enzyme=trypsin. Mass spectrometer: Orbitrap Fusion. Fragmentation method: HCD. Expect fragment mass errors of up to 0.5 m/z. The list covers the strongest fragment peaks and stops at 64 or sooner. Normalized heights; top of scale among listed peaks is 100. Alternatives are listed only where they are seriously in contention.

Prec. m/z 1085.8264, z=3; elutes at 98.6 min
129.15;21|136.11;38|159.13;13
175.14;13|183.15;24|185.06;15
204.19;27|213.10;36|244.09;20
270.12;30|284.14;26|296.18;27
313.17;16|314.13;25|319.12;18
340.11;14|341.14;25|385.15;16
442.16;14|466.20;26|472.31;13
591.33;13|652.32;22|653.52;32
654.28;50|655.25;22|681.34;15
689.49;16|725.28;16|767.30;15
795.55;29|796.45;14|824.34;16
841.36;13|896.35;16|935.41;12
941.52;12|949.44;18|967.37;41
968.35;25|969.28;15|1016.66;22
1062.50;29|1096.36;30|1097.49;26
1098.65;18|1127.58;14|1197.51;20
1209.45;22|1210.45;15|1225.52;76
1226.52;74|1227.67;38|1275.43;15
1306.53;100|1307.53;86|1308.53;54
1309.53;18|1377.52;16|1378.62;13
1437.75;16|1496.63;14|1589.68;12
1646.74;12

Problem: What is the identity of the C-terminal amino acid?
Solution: It is lysine (K).

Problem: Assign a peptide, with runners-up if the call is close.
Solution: KSDLFQDDLYPDTAGPDAPIEAEDWFDGK (99%)

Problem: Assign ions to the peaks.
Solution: y1-H2O at 129.15, immonium Y at 136.11, immonium W at 159.13, y2 at 204.19, b5++ at 296.18, b3-H2O at 313.17, b3-NH3 at 314.13, y3 at 319.12, y4 at 466.20, b5 at 591.33, y5 at 652.32, y11++ at 654.28, y12++ at 689.49, y6 at 767.30, y14++ at 795.55, y15++ at 824.34, y7 at 896.35, b8 at 949.44, y8 at 967.37, y8 isotope at 968.35, b9 at 1062.50, y9 at 1096.36, a10 at 1197.51, y10 at 1209.45, y10 isotope at 1210.45, b10 at 1225.52, b10 isotope at 1226.52, y11 at 1306.53, y11 isotope at 1307.53, y12 at 1377.52, y12 isotope at 1378.62, b12 at 1437.75, y14 at 1589.68, y15 at 1646.74

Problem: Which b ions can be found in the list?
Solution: b5, b8, b9, b10 and b12.